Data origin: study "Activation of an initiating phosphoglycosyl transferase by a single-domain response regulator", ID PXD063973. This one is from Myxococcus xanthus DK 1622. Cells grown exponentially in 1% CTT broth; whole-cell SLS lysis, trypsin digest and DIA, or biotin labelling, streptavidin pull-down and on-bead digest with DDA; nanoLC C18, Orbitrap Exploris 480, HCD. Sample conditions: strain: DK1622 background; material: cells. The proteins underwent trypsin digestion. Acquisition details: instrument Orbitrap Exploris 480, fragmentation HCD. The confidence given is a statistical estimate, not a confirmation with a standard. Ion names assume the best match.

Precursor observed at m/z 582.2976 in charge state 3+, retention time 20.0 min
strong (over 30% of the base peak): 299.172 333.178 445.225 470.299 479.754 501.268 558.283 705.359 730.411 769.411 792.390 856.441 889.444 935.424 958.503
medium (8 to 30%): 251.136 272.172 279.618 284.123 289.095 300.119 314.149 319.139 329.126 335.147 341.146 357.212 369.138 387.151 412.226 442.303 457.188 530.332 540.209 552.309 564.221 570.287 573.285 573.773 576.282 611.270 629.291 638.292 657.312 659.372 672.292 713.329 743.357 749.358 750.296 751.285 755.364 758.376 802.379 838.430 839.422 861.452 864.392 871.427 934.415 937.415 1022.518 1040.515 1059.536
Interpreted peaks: 445.225 -> y9++ | 856.441 -> b8 | 558.283 -> y6 | 470.299 -> b4 | 792.390 -> y8 | 705.359 -> y7 | 769.411 -> b7 | 889.444 -> y9 | 501.268 -> y5 | 333.178 -> y3 | 838.430 -> b8-H2O | 387.151 -> int(PSDS) | 300.119 -> int(PSD) | 1022.518 -> b10-H2O | 629.291 -> y13-H2O++ | 442.303 -> a4 | 341.146 -> int(GPAN[+0.9840]) | 357.212 -> b3 | 839.422 -> b8-NH3 | 284.123 -> int(PAN[+0.9840]) | 871.427 -> y9-H2O | 755.364 -> b15-H2O++ | 251.136 -> y5++ | 638.292 -> y13++
Top candidate: KVEIPSDSPSFGPAN[+0.9840]AK
Confidence: strong, 95%
Alternatives: -
PTMs: deamidation on N15
Elemental formula: C77H121N19O27
Calculated monoisotopic mass: 1743.8679 Da
Mass error: +1.7 ppm
Stretches of unproven order: K1-E3, P5-D7, P13-A14, N15-K17